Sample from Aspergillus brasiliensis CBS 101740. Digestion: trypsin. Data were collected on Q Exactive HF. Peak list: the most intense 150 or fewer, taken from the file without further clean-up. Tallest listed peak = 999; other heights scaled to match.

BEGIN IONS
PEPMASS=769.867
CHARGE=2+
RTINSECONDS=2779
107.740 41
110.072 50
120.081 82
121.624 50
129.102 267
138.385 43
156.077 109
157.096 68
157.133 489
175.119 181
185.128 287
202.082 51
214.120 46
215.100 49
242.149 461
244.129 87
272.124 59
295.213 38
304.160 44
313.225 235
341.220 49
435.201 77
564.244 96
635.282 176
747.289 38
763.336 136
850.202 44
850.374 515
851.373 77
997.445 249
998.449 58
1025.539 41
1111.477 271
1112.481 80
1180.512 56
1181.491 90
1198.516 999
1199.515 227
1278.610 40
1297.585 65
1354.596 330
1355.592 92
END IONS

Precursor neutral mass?
1537.719 Da [(m/z − 1.00728) × 2].

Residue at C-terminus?
Residue: arginine (R).

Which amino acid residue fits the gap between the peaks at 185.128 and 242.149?
A difference of 57.021 is observed; it matches glycine (G), residue mass 57.021.

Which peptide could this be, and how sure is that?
{"AIGVSNFSQAEMER": 0.99}

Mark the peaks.
immonium F	120.08
int(GV-CO)	129.10
int(GV)	157.10
a2	157.13
y1	175.12
b2	185.13
int(SN)	202.08
b3	242.15
int(GVS)	244.13
y2	304.16
a4	313.23
b4	341.22
y3	435.20
y4	564.24
y5	635.28
y6	763.34
y7	850.37
y7 13C	851.37
y8	997.45
y8 13C	998.45
y9	1111.48
y9 13C	1112.48
y10-H2O	1180.51
y10-NH3	1181.49
y10	1198.52
y10 13C	1199.52
y11	1297.59
y12	1354.60
y12 13C	1355.59